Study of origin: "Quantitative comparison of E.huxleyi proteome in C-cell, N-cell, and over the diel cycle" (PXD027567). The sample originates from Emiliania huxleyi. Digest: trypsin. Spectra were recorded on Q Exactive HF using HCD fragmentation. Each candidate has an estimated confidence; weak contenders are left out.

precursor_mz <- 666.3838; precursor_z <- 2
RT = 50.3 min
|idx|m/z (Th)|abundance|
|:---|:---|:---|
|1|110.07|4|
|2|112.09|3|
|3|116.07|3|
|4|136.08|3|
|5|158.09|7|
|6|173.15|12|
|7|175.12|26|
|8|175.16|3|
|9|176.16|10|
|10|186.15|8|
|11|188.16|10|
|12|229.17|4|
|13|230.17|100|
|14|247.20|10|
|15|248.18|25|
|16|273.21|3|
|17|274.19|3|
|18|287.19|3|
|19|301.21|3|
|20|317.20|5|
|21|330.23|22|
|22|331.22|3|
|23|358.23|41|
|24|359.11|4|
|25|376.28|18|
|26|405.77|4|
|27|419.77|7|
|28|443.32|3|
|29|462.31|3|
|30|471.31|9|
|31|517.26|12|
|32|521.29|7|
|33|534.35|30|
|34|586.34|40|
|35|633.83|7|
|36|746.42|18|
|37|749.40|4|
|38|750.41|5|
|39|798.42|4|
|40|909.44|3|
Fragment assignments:
230.17: intact tag
330.23: a1
358.23: b1
376.28: y1
443.32: a2
471.31: b2
534.35: y3
586.34: b3
746.42: y5
798.42: b5
Proposed peptide: (+229.16)-QLDPDGTK(+229.16) - fairly confident
Modified residues: a TMT 6/10/11-plex tag on the N-terminus and a TMT 6/10/11-plex tag on K8
Theoretical neutral mass: 1330.7498 Da
Precursor error: +2.4 ppm
Intensity explained: 58%
Bonds covered: 5 of 7
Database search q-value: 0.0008
Source protein: Pyruvate dehydrogenase E1, alpha subunit (EHUX00137_LOCUS46395, R1B9S2)
Location: 232-239
Residues the ladder does not order: P4-D5, G6-T7